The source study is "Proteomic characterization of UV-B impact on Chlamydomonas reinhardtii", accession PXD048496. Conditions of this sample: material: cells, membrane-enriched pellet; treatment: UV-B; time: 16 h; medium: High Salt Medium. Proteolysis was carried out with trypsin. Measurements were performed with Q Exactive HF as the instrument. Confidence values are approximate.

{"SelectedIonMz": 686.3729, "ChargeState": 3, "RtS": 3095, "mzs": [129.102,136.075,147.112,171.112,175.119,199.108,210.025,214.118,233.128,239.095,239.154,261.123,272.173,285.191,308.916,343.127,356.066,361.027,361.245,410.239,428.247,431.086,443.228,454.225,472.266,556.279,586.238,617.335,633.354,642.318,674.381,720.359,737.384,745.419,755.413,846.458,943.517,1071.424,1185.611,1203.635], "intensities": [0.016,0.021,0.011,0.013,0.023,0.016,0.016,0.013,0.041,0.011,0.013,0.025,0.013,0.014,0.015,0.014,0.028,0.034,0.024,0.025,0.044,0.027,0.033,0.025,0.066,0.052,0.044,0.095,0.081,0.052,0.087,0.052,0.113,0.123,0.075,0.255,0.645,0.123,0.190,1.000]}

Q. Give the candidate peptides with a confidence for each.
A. VGGVGGTNLVPYPTATTISPR, 0.99

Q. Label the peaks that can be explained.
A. 1203.64 = y(11); 943.52 = y(9); 846.46 = y(8); 1185.61 = y(11)-H2O; 745.42 = y(7); 737.38 = b(9)-H2O; 674.38 = y(6); 755.41 = b(9); 472.27 = y(9)++; 642.32 = b(8); 428.25 = internal TNLV; 233.13 = internal PY-CO; 261.12 = internal PY; 175.12 = y(1); 136.08 = imm(Y); 199.11 = internal PT; 129.10 = a(2); 214.12 = b(3); 272.17 = y(2); 171.11 = internal PT-CO

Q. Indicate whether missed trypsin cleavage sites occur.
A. No missed sites.

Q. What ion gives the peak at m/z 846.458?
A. Ion y(8) is the peak at m/z 846.458: the last 8 residues (TATTISPR), charge 1+.

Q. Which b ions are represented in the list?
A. b3, b8 and b9.